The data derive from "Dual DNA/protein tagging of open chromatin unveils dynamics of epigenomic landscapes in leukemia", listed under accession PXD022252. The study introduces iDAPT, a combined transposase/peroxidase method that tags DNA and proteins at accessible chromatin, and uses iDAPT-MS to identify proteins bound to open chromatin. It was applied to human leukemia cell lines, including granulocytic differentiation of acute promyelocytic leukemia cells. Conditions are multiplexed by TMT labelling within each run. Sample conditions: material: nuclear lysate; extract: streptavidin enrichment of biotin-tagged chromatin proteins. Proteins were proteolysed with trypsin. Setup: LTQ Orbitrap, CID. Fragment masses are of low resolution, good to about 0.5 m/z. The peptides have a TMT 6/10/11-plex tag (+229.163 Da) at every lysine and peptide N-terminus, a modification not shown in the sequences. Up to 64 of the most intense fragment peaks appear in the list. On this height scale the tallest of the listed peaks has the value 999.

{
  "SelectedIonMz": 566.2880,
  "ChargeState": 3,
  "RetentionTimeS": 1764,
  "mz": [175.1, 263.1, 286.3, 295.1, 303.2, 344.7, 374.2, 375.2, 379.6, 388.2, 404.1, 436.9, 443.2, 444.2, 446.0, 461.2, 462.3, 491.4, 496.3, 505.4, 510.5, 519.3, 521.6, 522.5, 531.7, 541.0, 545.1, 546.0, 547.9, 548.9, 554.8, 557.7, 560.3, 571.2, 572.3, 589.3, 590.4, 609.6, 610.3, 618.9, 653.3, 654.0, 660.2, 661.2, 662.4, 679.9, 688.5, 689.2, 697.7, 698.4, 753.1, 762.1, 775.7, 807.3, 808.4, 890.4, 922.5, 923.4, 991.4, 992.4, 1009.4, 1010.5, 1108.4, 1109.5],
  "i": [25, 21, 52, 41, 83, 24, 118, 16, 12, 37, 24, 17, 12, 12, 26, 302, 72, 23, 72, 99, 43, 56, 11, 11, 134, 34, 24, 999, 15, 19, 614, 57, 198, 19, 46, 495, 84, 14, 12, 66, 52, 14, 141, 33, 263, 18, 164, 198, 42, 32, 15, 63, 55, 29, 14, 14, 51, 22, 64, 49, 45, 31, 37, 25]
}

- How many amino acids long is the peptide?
  Peptide length = 13 residues.

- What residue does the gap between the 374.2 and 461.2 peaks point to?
  The distance between the peaks is 87.0, which fits the residue mass of serine (S), 87.0.

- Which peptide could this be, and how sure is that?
  AMVEFDSVQSAQR [secure]

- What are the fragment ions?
  m/z 175.1: y1
m/z 303.2: y2
m/z 374.2: y3
m/z 461.2: y4
m/z 589.3: y5
m/z 295.1: y5²⁺
m/z 688.5: y6
m/z 344.7: y6²⁺
m/z 388.2: y7²⁺
m/z 890.4: y8
m/z 446.0: y8²⁺
m/z 519.3: y9²⁺
m/z 660.2: b4
m/z 807.3: b5
m/z 922.5: b6
m/z 1009.4: b7
m/z 505.4: b7²⁺
m/z 1108.4: b8
m/z 554.8: b8²⁺
m/z 618.9: b9²⁺
m/z 662.4: b10²⁺
m/z 762.1: b12²⁺
m/z 572.3: y5-NH3
m/z 496.3: b7-H2O²⁺
m/z 546.0: b8-H2O²⁺
m/z 653.3: b10-H2O²⁺
m/z 560.3: precursor-H2O³⁺
m/z 375.2: y3+i
m/z 462.3: y4+i
m/z 590.4: y5+i
m/z 661.2: b4+i
m/z 808.4: b5+i
m/z 923.4: b6+i
m/z 1010.5: b7+i
m/z 1109.5: b8+i

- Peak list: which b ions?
  b4, b5, b6, b7, b8, b9, b10 and b12.